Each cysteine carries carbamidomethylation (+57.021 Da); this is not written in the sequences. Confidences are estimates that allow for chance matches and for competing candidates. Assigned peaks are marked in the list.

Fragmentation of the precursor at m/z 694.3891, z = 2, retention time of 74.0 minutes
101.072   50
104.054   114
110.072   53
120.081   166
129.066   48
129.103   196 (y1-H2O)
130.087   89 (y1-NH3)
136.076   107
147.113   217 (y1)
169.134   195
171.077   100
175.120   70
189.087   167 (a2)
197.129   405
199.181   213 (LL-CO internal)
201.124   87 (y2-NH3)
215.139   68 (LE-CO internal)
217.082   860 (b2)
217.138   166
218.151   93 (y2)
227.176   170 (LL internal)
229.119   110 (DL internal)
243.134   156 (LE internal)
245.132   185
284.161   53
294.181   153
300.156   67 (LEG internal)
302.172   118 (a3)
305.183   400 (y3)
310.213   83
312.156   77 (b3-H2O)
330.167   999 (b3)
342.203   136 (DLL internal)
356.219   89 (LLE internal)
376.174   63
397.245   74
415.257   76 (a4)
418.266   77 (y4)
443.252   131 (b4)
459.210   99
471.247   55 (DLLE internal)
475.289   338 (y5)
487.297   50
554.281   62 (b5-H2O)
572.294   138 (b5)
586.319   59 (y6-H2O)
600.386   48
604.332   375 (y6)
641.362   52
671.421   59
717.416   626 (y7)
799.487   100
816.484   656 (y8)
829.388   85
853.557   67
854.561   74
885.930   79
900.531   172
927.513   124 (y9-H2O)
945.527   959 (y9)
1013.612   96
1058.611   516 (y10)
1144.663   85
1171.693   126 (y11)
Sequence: TDLLEVLEGISAK
Assignment confidence: 99%
Next best: none found
Modifications: none
Formula: C61H106N14O22
Calculated mass: 1386.7606 Da
Precursor error: +2.2 ppm
Share of listed intensity explained: 73%
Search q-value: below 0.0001
Precursor neutral mass: 1386.764 Da
Order not fixed by the main ion series: T1-D2

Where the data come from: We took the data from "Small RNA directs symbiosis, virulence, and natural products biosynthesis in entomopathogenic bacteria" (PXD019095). Sample: Photorhabdus laumondii. The digesting enzyme was trypsin. Spectra were acquired on Q Exactive.